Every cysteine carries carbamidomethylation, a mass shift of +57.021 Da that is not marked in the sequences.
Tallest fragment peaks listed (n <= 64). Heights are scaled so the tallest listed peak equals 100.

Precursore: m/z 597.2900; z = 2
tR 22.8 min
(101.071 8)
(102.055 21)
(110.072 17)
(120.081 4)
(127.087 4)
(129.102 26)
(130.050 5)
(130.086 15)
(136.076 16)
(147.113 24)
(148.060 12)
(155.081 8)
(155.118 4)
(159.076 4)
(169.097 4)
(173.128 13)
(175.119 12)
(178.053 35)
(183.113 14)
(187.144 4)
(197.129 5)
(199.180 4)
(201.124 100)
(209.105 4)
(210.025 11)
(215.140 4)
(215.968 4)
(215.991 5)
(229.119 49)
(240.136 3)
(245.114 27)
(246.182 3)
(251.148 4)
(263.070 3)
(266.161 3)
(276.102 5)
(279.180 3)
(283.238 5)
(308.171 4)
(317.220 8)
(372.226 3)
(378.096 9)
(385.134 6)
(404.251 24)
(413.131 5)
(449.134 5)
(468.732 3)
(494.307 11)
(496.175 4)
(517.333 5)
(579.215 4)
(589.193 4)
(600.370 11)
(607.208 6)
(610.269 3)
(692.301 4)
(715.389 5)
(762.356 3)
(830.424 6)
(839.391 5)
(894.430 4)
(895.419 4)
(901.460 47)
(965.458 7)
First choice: VEADDM(+15.99)ISAVK
Confidence in the match: firm, 99%
Chemical formula: C49H84N12O20S | Precursor mass error: +0.7 ppm | Bond coverage: 7 of 10 | From protein: Tyrosine-protein kinase BAZ1B (Baz1b, Q9Z277) | Residues: 834-844 | Residues whose order the peaks leave open: V1-E2, D4-M6
Fragment annotation:
201.124 a2
229.119 b2
901.460 y9-CH4SO
129.102 y1-H2O
404.251 y4
147.113 y1
102.055 immonium E
130.086 y1-NH3
600.370 y6-CH4SO
378.096 DDM(+15.99) internal
317.220 y3
965.458 y9
830.424 y8-CH4SO
517.333 y5
449.134 ADDM(+15.99) internal
894.430 y8
246.182 y2
762.356 y7-NH3

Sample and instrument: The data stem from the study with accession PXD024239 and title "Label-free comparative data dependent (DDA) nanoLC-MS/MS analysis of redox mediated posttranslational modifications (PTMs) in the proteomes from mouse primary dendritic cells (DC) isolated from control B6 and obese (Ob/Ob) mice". Origin (species): Mus musculus. Splenic dendritic cells (Flt3-L expanded) lysed; reduced (TCEP), alkylated (iodoacetamide), digested with Lys-C, trypsin and Glu-C; C18 desalted. Easy nLC 1000, 120 min gradient, Q Exactive HF positive DDA top15 HCD; technical duplicates. The peptides come from proteins digested with trypsin. MS used: Q Exactive HF.